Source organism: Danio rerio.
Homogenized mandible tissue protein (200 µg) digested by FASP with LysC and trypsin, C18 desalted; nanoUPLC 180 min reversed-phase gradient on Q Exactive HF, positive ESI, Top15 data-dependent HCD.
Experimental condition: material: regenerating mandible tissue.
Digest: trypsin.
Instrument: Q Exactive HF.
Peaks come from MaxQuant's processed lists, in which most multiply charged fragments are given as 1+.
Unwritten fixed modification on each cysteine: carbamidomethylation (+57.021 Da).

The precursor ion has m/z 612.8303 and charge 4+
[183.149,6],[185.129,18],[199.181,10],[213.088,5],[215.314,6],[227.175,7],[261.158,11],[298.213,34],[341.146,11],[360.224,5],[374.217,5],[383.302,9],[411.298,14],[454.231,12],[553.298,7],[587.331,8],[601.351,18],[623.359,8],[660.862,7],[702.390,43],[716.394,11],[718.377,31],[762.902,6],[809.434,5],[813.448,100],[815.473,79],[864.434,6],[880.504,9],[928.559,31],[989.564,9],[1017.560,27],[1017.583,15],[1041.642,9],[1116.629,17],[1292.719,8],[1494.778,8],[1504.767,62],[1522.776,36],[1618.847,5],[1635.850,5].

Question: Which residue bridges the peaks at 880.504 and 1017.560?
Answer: Difference 137.056, in line with histidine (H) (residue mass 137.059).

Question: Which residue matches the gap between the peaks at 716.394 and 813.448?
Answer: For a gap of 97.054, the match is proline (P), with residue mass 97.053.

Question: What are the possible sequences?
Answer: NARPLALSGHVGFDSLPDQLVNK, probability 0.99

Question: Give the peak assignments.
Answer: 185.13 -> internal LA; 213.09 -> internal PD; 261.16 -> y2; 298.21 -> internal LAL; 341.15 -> internal PDQ; 360.22 -> y3; 454.23 -> internal LPDQ; 553.30 -> internal PDQLV; 587.33 -> b12²⁺; 623.36 -> b6; 660.86 -> b13²⁺; 716.39 -> y6; 718.38 -> b14²⁺; 809.43 -> b16-H2O²⁺; 813.45 -> y7; 880.50 -> b9; 989.56 -> a10; 1017.56 -> b10; 1116.63 -> b11; 1494.78 -> a15; 1504.77 -> b15-H2O; 1522.78 -> b15; 1618.85 -> b16-NH3; 1635.85 -> b16

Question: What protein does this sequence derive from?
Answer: Septin (septin10, Q568B3), residues 13 to 35.

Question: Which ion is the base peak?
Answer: The annotation at m/z 813.448 is y7, which stands for the last 7 residues (PDQLVNK), charge 1+.

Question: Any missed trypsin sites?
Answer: Missed sites: 0.